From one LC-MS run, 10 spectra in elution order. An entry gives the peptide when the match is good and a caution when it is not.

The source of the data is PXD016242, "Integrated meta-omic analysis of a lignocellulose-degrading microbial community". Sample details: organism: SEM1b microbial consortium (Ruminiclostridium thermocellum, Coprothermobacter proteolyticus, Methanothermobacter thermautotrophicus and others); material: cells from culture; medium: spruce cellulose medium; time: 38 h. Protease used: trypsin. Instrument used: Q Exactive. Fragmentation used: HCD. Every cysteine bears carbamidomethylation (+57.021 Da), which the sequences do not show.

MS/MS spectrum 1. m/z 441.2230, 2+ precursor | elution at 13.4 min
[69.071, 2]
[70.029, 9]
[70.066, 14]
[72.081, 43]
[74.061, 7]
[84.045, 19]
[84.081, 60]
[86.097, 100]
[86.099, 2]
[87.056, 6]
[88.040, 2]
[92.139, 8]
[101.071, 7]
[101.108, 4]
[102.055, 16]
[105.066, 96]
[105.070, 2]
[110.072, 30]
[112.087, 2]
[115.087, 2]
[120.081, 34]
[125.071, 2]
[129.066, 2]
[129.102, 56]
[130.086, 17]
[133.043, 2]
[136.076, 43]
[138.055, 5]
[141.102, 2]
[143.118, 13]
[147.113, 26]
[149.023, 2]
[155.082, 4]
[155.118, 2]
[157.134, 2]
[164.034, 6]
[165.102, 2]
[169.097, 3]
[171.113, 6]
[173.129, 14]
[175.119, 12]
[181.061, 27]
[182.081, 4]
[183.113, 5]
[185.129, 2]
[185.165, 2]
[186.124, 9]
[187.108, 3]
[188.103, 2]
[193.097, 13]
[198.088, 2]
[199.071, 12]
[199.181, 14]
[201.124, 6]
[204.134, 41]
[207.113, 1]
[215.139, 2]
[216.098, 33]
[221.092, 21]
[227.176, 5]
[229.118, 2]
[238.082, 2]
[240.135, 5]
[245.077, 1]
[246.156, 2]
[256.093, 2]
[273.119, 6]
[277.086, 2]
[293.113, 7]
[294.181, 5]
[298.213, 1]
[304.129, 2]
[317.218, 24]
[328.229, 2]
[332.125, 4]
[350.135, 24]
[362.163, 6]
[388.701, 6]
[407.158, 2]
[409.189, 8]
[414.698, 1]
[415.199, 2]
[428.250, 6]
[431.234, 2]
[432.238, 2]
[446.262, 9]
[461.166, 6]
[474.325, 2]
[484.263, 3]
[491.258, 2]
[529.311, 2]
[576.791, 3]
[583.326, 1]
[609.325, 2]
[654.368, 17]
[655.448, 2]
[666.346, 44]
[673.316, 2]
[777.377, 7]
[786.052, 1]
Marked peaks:
147.11	y1
204.13	y2
317.22	y3
446.26	y4
609.33	y5
666.35	y6
216.10	b2
273.12	b3
129.10	y1-H2O
130.09	y1-NH3
186.12	y2-H2O
187.11	y2-NH3
428.25	y4-H2O
777.38	y7-NH3
388.70	y7-H2O^2+
198.09	b2-H2O
199.07	b2-NH3
256.09	b3-NH3
188.10	a2
332.13	internal GYE-H2O
350.14	internal GYE
84.05	immonium E-H2O
84.08	immonium K-NH3
86.10	immonium L/I
101.07	immonium Q
101.11	immonium K
102.06	immonium E
136.08	immonium Y
Possible peptides:
1. SQGYEIGK - good
Precursor mass error: +2.7 ppm
Bond coverage: 6 of 7

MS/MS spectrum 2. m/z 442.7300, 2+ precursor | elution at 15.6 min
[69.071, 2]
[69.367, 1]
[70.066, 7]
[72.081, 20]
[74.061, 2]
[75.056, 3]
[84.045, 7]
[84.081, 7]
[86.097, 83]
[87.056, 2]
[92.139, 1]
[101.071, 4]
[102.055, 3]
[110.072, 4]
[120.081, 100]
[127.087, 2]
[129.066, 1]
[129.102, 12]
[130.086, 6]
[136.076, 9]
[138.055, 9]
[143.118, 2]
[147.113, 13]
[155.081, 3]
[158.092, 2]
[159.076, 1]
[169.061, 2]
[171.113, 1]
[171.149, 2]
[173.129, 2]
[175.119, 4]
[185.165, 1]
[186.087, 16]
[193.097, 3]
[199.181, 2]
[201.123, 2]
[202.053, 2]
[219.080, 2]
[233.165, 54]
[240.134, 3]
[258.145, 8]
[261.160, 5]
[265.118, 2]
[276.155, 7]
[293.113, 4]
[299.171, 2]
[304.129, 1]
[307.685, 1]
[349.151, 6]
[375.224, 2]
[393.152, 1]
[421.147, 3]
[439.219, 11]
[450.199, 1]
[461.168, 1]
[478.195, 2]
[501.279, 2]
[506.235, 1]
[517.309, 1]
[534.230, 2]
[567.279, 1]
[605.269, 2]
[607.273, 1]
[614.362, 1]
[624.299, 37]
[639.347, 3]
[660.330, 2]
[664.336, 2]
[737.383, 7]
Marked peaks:
147.11	y1
276.16	y2
439.22	y3
567.28	y4
624.30	y5
737.38	y6
261.16	b2
129.10	y1-H2O
130.09	y1-NH3
258.15	y2-H2O
607.27	y5-NH3
233.17	a2
143.12	internal IG-CO
158.09	internal GQ-CO
171.11	internal IG
186.09	internal GQ
265.12	internal YE-CO
293.11	internal YE
299.17	internal IGQ
349.15	internal GQY
478.20	internal GQYE
84.05	immonium E-H2O
84.08	immonium K-NH3
86.10	immonium L/I
101.07	immonium Q
102.06	immonium E
120.08	immonium F
136.08	immonium Y
Possible peptides:
1. FIGQYEK - good
Precursor mass error: +1.7 ppm
Bond coverage: 6 of 6

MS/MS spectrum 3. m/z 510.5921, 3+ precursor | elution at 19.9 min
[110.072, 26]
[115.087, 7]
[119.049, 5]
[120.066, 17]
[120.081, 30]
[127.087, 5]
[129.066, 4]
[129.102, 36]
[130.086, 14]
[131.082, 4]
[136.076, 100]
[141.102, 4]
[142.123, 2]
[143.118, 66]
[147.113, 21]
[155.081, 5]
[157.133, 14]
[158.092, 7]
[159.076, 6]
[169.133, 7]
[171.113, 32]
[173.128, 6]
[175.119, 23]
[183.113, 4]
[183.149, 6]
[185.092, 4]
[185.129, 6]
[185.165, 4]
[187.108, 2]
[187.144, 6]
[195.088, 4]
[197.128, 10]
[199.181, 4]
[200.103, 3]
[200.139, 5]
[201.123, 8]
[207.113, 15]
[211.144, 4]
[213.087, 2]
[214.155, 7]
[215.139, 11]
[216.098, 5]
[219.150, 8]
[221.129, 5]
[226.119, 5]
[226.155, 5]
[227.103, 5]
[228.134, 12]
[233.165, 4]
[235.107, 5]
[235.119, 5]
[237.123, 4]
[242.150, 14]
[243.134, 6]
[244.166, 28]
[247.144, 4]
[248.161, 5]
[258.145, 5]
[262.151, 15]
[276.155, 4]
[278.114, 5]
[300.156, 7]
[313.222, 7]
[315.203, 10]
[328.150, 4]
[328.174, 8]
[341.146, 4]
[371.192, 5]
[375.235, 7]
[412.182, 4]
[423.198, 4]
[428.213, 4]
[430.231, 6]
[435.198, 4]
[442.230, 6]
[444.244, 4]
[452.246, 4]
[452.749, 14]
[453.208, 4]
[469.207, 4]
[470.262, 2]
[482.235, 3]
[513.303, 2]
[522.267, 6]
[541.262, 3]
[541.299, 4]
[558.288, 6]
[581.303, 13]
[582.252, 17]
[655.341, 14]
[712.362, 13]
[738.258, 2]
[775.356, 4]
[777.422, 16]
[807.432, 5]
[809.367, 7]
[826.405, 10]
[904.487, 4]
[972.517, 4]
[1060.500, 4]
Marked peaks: -
Possible peptides: no reliable match

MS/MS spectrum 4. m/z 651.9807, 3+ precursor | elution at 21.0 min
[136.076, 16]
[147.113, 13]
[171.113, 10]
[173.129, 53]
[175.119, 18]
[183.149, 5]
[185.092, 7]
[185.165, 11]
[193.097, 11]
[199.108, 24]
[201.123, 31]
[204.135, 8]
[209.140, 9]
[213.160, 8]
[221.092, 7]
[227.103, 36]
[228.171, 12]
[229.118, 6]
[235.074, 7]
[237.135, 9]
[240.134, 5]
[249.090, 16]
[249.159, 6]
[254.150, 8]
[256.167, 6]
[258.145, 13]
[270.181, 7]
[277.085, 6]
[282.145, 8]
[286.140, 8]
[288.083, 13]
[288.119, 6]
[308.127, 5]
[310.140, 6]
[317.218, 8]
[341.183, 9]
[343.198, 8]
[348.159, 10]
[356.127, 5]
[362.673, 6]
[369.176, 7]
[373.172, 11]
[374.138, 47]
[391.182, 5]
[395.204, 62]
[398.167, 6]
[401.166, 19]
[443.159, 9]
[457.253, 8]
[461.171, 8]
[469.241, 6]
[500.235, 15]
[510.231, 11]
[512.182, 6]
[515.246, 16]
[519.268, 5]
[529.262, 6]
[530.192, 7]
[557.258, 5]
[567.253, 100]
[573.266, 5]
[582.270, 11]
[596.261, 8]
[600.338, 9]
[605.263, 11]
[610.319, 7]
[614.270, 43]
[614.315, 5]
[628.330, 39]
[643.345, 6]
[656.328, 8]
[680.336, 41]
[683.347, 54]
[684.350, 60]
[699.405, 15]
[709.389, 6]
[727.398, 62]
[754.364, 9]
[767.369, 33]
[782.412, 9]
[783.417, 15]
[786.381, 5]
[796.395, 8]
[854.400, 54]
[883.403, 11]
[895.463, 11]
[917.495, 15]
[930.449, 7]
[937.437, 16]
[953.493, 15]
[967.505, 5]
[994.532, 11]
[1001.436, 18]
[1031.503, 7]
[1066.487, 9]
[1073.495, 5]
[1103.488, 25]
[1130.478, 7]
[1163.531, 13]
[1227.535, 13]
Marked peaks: -
Possible peptides: unknown

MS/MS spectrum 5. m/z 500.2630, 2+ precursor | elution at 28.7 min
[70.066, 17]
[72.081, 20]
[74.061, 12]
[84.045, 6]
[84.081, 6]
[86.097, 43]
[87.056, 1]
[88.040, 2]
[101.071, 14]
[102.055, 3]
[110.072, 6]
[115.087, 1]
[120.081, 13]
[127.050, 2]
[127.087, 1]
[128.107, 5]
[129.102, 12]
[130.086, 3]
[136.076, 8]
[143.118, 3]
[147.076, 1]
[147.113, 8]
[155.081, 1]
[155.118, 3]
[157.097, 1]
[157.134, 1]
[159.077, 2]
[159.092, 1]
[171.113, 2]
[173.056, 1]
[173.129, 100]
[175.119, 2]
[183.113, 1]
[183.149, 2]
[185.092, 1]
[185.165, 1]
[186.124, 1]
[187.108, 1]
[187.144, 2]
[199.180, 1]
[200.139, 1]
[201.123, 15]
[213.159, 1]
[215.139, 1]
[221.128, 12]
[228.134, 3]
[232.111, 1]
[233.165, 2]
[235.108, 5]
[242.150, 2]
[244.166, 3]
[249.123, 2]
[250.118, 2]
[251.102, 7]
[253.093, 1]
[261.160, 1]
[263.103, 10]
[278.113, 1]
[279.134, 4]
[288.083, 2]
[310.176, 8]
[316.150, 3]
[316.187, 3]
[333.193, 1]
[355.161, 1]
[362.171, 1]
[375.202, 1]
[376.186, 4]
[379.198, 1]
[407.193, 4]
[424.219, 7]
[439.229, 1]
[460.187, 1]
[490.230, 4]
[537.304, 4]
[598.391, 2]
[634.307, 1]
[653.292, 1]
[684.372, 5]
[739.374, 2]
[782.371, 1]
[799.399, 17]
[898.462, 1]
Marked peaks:
147.11	y1
537.30	y4
684.37	y5
799.40	y6
898.46	y7
201.12	b2
316.15	b3
129.10	y1-H2O
130.09	y1-NH3
782.37	y6-NH3
183.11	b2-H2O
74.06	a1
173.13	a2
235.11	internal DF-CO
263.10	internal DF
362.17	internal VDF
72.08	immonium V
84.08	immonium K-NH3
88.04	immonium D
120.08	immonium F
Possible peptides:
1. TVDFFKDK - fair

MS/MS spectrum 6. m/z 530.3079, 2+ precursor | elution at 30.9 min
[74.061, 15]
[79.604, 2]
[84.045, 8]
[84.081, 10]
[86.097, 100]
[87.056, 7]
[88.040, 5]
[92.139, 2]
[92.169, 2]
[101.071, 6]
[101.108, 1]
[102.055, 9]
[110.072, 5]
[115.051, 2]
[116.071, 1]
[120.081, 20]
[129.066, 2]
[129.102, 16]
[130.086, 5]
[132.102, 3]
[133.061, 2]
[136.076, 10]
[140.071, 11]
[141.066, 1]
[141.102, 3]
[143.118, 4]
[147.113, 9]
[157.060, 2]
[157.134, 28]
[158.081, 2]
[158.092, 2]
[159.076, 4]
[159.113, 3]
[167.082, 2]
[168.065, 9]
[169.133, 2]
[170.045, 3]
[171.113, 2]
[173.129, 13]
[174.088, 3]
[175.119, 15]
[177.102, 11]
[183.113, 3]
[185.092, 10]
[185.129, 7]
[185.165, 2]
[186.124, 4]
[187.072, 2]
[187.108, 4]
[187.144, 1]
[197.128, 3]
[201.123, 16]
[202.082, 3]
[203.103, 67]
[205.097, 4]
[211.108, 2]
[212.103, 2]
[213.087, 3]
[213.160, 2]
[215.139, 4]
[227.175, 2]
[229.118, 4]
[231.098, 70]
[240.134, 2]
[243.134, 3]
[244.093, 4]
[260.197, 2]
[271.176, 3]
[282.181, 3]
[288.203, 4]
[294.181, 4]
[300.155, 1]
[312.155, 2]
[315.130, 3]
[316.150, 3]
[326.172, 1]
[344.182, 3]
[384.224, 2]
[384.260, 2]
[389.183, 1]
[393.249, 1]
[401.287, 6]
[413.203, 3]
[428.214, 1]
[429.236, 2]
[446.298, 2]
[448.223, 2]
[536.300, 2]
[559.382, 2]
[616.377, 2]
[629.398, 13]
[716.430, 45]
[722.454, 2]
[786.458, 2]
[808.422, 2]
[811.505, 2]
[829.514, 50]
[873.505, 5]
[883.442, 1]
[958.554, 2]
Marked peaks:
175.12	y1
288.20	y2
401.29	y3
629.40	y5
716.43	y6
829.51	y7
958.55	y8
231.10	b2
344.18	b3
158.09	y1-NH3
271.18	y2-NH3
384.26	y3-NH3
811.51	y7-H2O
213.09	b2-H2O
326.17	b3-H2O
413.20	b4-H2O
74.06	a1
203.10	a2
173.13	internal IS-CO
183.11	internal IS-H2O
201.12	internal IS
215.14	internal EI-CO
227.18	internal II
229.12	internal DI
243.13	internal EI
316.15	internal ISD
429.24	internal ISDI
84.05	immonium E-H2O
86.10	immonium L/I
88.04	immonium D
102.06	immonium E
Possible peptides:
1. TEISDIILR - firm
Precursor mass error: +3.8 ppm
Bond coverage: 7 of 8

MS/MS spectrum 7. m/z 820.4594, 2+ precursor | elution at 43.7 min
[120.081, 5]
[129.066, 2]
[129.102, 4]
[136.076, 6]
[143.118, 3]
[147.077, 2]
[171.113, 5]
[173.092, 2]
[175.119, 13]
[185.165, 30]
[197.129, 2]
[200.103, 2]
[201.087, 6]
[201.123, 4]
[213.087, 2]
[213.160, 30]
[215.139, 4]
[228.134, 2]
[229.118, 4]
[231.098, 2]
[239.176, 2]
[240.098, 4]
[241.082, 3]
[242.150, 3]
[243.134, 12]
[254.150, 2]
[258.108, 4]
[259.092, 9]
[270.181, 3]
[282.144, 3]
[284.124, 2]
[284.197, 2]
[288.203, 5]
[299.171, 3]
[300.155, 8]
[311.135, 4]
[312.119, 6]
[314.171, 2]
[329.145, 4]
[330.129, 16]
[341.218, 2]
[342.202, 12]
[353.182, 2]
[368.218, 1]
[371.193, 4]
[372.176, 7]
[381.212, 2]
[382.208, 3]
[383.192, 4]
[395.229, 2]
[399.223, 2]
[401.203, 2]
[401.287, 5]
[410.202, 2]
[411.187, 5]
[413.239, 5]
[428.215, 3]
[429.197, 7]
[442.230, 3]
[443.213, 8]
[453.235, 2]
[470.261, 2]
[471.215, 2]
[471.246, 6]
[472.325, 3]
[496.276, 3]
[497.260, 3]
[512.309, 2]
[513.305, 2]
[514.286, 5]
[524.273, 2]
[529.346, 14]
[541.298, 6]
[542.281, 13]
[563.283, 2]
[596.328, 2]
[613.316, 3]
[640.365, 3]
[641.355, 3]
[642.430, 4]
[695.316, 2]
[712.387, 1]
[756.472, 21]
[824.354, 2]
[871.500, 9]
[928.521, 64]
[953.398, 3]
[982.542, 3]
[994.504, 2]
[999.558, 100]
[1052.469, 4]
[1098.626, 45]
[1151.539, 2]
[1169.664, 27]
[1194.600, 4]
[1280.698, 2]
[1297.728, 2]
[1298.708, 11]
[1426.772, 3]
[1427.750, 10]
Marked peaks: -
Possible peptides: unidentified
Some peaks fit a peptide that may have been co-isolated: LLDQAVAGDNIGALLR/2 at m/z 819.97, with y1 175.12, y2 288.20, b3 342.20, y3 401.29, b4 470.26, y4 472.33, y5 529.35, b5 541.30, b6 640.37, y6 642.43, y7 756.47, y8 871.50, y9 928.52, y10 999.56, y11 1098.63, y12 1169.66, y13 1297.73

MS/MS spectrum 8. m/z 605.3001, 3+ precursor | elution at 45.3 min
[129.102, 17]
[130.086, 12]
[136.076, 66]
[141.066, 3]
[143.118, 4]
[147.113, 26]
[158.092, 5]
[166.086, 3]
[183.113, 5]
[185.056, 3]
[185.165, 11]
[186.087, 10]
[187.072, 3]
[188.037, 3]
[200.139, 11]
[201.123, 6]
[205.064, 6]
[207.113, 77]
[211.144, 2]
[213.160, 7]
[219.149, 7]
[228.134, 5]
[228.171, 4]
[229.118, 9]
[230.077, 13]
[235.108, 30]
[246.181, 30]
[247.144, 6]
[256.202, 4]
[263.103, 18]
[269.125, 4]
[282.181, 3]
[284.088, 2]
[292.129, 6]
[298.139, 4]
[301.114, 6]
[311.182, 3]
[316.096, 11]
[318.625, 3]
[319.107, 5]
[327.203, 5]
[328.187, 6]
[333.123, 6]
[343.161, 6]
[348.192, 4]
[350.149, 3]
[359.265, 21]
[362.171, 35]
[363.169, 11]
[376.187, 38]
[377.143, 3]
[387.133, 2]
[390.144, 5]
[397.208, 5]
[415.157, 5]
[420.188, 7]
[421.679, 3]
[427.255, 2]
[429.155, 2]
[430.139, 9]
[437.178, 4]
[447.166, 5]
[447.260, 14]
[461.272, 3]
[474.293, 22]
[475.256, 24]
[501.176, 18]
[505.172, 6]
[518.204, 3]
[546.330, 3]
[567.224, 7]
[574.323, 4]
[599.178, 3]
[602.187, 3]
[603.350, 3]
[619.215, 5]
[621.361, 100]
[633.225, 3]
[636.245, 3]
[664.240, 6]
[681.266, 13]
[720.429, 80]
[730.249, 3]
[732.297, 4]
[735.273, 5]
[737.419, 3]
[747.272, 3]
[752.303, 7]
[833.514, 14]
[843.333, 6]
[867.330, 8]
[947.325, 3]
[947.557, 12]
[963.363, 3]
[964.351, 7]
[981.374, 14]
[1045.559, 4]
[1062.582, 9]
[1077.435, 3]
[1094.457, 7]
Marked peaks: -
Possible peptides: no confident match

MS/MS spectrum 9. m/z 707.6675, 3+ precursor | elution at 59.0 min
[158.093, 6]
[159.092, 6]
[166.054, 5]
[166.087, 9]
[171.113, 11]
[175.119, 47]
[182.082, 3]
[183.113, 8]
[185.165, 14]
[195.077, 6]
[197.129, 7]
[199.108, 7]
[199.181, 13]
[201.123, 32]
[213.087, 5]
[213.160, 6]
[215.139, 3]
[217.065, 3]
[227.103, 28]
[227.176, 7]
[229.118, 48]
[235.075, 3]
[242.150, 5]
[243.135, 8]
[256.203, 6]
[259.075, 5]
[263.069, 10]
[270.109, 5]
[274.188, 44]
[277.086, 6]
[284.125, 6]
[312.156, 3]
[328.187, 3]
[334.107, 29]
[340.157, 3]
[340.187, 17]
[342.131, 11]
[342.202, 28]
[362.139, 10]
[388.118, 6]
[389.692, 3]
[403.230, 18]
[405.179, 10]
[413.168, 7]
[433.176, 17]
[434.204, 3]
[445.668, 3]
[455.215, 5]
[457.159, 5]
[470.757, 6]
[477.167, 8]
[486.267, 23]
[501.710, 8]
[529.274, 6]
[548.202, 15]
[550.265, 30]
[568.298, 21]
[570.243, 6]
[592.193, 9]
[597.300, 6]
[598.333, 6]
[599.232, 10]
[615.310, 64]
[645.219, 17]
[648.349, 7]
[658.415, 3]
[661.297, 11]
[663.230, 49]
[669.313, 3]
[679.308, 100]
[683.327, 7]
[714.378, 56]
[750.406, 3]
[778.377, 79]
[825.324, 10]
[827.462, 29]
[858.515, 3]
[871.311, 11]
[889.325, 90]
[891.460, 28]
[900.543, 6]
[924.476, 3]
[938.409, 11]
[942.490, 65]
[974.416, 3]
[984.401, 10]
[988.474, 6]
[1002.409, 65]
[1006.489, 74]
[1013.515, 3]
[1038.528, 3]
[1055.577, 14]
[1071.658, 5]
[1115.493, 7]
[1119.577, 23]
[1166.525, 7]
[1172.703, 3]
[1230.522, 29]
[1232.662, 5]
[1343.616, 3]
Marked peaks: -
Possible peptides: not identified

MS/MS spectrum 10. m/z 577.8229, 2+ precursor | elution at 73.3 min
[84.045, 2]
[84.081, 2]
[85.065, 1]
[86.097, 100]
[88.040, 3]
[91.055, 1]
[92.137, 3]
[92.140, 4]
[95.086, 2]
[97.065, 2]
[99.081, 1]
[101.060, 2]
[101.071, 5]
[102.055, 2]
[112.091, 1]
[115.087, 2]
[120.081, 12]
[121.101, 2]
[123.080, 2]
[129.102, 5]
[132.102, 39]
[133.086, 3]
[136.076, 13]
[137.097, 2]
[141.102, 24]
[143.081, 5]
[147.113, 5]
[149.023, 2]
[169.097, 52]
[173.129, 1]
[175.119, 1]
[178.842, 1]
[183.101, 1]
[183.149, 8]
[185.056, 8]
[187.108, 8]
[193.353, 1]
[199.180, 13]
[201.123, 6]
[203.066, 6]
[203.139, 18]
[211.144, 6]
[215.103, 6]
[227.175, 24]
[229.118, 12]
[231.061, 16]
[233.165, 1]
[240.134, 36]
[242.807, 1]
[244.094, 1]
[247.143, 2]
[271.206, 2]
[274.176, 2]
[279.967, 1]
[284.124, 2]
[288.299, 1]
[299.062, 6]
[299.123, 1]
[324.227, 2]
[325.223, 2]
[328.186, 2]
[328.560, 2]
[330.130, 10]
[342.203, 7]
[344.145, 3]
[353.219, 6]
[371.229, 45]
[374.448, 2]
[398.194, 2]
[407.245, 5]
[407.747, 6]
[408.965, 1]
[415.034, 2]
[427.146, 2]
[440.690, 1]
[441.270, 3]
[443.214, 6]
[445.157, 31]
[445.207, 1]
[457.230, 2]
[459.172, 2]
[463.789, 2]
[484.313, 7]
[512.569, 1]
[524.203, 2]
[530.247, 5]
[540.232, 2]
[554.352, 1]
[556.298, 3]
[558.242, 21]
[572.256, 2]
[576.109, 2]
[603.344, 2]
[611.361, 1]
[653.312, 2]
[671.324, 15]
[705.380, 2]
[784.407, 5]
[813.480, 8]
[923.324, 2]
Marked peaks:
175.12	y1
443.21	y3
556.30	y4
671.32	y5
784.41	y6
457.23	y7^2+
371.23	b3
484.31	b4
653.31	y5-H2O
353.22	b3-H2O
342.20	internal IDI
84.05	immonium E-H2O
84.08	immonium K-NH3
86.10	immonium L/I
88.04	immonium D
102.06	immonium E
Possible peptides:
1. LKEIDIHMR - tentative